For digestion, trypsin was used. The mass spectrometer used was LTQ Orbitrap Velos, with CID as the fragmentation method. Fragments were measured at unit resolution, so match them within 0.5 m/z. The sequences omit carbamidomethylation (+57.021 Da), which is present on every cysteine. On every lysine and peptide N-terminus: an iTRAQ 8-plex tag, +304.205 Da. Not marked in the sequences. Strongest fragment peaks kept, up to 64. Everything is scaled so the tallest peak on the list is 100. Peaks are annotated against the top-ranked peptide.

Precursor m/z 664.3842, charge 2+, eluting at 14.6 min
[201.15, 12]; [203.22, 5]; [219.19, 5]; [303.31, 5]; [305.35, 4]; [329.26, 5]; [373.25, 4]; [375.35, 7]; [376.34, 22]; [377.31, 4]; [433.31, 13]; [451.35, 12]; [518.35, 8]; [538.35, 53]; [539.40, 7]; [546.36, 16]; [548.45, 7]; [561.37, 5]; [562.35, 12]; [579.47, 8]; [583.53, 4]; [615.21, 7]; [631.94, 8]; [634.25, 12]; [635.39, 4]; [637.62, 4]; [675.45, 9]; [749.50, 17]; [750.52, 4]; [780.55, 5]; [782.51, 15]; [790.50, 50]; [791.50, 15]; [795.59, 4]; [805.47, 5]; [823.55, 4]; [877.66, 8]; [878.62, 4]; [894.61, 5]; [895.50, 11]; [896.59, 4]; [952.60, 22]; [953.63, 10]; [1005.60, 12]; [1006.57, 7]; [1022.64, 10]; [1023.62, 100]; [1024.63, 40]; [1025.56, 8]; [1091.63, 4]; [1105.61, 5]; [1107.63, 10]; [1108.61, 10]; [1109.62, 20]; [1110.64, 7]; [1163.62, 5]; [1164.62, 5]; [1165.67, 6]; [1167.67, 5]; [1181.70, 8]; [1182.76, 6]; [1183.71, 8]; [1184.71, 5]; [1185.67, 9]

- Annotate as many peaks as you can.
  451.35 y1+ | 538.35 y2+ | 782.51 y4+ | 895.50 y5+ | 952.60 y6+ | 376.34 b1+ | 433.31 b2+ | 546.36 b3+ | 675.45 b4+ | 790.50 b5+ | 877.66 b6+ | 518.35 a3+ | 377.31 b1+ isotope | 539.40 y2+ isotope | 791.50 b5+ isotope | 896.59 y5+ isotope | 953.63 y6+ isotope

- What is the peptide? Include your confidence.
  AGIEDSK
Est. probability: 99%
Alternative assignments: -

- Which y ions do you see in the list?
  y1, y2, y4, y5 and y6.